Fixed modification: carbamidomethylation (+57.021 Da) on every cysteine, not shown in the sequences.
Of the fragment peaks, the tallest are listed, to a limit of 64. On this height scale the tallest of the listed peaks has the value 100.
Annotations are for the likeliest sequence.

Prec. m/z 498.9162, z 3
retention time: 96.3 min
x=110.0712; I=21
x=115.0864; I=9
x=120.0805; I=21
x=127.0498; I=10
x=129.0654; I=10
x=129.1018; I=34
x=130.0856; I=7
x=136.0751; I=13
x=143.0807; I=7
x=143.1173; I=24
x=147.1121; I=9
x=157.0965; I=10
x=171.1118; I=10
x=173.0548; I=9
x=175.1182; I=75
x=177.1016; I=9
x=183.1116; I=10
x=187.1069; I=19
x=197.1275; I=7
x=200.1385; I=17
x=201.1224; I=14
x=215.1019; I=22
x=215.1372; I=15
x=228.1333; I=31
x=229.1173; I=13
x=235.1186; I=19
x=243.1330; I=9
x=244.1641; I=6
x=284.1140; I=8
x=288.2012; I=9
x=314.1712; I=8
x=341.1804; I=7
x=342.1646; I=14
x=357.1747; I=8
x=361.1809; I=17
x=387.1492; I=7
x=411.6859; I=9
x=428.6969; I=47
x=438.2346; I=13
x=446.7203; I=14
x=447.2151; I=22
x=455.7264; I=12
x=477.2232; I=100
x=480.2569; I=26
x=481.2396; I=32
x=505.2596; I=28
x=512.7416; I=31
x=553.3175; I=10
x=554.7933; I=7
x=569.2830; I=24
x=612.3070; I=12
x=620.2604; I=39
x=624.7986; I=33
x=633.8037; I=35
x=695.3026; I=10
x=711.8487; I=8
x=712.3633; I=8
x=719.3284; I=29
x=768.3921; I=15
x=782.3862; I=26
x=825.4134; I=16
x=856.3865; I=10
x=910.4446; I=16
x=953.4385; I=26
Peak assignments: y1 (175.1182) | y2 (288.2012) | y5 (553.3175) | y7 (782.3862) | y8 (910.4446) | y8²⁺ (455.7264) | y9²⁺ (505.2596) | y10²⁺ (554.7933) | y11²⁺ (612.3070) | b2 (173.0548) | b4 (387.1492) | y8-H2O²⁺ (446.7203) | y8-NH3²⁺ (447.2151) | internal-VDV (314.1712) | imm H (110.0712)
Putative peptide: GDVDVVQNDGHALR
Confidence: near certain, 99%
Lower-ranked matches: none
Chemical formula: C61H99N21O23 | Precursor error: +3.0 ppm | Explained intensity: 23% | Cleavages seen: 9 of 13 | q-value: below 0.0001 | Precursor neutral mass: 1493.727 Da
Probably mixed in: AGVEIAPHVGSDGER/3 at m/z 498.58, with b2 (129.0654) | b3 (228.1333) | b4 (357.1747) | y3 (361.1809) | y6 (620.2604) | y7 (719.3284) | y8 (856.3865) | y9 (953.4385)

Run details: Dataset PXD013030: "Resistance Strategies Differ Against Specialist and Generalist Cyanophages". The sample: organism: Synechococcus; treatment: cyanophage infection. Proteolysis: trypsin. Setup: Q Exactive, HCD.